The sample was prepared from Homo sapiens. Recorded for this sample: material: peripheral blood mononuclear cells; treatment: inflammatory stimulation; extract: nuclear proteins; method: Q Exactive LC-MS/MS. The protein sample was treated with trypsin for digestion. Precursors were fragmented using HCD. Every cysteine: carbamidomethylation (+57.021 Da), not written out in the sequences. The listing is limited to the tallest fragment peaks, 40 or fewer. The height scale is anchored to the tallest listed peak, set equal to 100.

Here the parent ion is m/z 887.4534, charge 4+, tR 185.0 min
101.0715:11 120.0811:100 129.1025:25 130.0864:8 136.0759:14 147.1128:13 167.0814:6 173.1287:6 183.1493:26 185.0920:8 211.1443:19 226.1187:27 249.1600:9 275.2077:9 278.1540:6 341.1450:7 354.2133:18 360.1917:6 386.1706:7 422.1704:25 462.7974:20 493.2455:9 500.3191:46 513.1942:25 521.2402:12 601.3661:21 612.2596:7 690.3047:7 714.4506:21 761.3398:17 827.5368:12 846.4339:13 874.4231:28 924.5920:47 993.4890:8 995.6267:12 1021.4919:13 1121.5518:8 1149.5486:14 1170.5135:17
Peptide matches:
#1 [Gln->pyro-Glu]-QYFVQWCADRNFTKPQDGDVIAPLITPQKK [90%]
Modified residues: cyclisation to pyroglutamate on the N-terminus
Formula: C162H244N42O46S
Theoretical neutral mass: 3545.7766 Da
Cleavages seen: 11 of 29
From protein: Deoxynucleoside triphosphate triphosphohydrolase SAMHD1 (SAMHD1, Q9Y3Z3)
Order not shown by the fragments: Q1-F3, Q5-D19, V20-I21, P27-Q28
Interpreted peaks: 101.0715: Imm-Q, 120.0811: Imm-F, 129.1025: y1-H2O, 130.0864: y1-NH3, 136.0759: Imm-Y, 147.1128: y1, 183.1493: internal-PL-CO, 211.1443: internal-PL, 226.1187: internal-PQ, 275.2077: y2, 341.1450: internal-PQD, 354.2133: internal-KPQ, 422.1704: b3, 462.7974: y8++, 493.2455: a4, 500.3191: y4, 513.1942: internal-PQDGD, 521.2402: b4, 601.3661: y5, 612.2596: internal-PQDGDV, 714.4506: y6, 827.5368: y7, 924.5920: y8, 995.6267: y9, 1170.5135: b19++